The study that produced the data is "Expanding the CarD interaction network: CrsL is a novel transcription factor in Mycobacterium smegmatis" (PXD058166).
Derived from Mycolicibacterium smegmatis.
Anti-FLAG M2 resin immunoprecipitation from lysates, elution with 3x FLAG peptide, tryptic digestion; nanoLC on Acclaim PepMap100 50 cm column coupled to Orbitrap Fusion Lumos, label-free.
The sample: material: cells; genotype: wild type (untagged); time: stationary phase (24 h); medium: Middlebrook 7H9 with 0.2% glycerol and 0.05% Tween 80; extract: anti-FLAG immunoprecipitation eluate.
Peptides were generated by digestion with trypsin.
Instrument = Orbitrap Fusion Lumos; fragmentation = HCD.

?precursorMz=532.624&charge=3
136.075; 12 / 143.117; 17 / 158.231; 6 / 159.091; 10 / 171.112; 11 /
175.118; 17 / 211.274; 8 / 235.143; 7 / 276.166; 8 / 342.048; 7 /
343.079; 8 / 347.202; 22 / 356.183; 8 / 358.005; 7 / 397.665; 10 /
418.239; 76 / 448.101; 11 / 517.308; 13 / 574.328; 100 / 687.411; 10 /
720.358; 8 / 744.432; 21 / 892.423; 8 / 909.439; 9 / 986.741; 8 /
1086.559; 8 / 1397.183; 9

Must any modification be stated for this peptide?
No modification to report.

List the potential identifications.
1) VAYVNGFTGLGVAATR (prob. 99%)

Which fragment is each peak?
immonium Y = 136.075, a2+ = 143.117, b2+ = 171.112, y1+ = 175.118, y2+ = 276.166, y3+ = 347.202, y4+ = 418.239, y5+ = 517.308, y6+ = 574.328, y7+ = 687.411, y8+ = 744.432, b9-NH3+ = 892.423, b9+ = 909.439

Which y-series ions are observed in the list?
y1, y2, y3, y4, y5, y6, y7 and y8.

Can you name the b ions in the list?
b2 and b9.

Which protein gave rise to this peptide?
FAD dependent oxidoreductase (MSMEI_3576, I7GBV1), residues 391 to 406 (other genes whose proteins hold it: 1).

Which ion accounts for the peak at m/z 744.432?
The peak at m/z 744.432 is assigned to y8+, which represents the last 8 residues (GLGVAATR), charge 1+.